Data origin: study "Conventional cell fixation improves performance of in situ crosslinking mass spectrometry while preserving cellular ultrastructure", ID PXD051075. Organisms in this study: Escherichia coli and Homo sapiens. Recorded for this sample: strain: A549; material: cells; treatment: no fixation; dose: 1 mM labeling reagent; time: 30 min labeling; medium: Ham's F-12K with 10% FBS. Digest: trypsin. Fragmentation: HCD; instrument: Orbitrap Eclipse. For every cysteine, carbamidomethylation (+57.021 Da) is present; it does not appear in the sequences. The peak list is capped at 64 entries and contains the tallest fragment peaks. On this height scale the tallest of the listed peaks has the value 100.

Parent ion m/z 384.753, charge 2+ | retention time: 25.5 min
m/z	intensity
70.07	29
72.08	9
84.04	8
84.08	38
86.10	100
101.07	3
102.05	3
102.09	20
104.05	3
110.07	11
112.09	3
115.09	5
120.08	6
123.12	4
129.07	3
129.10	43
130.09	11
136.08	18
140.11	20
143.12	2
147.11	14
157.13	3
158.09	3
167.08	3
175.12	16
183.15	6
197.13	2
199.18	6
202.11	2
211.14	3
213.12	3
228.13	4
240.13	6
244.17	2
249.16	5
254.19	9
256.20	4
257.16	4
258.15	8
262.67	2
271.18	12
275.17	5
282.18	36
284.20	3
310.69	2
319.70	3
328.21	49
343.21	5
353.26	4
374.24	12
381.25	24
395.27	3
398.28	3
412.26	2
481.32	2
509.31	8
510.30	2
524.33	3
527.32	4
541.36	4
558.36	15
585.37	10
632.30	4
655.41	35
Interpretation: LPAVIQK
Estimated probability: 98%
Other possibilities: n/a
Modifications: none
Formula: C36H65N9O9
Monoisotopic mass: 767.4905 Da
Cleavages seen: 6 of 6
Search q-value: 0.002
Protein: DNA-binding transcriptional activator AlpA (alpA, P33997)
Position in protein: 12-18
Organism: Escherichia coli
Order taken from the database: none
Ion assignments: 70.07 is immonium P | 72.08 is immonium V | 84.04 is immonium Q-NH3 | 84.08 is immonium K-NH3 | 86.10 is immonium L/I | 101.07 is immonium Q | 129.10 is y1-H2O | 130.09 is y1-NH3 | 147.11 is y1 | 183.15 is a2 | 211.14 is b2 | 244.17 is y4++ | 254.19 is a3 | 257.16 is y2-H2O | 258.15 is y2-NH3 | 275.17 is y2 | 282.18 is b3 | 284.20 is int(AVI) | 319.70 is y6-NH3++ | 328.21 is y6++ | 353.26 is a4 | 381.25 is b4 | 412.26 is int(AVIQ) | 509.31 is int(PAVIQ) | 558.36 is y5 | 655.41 is y6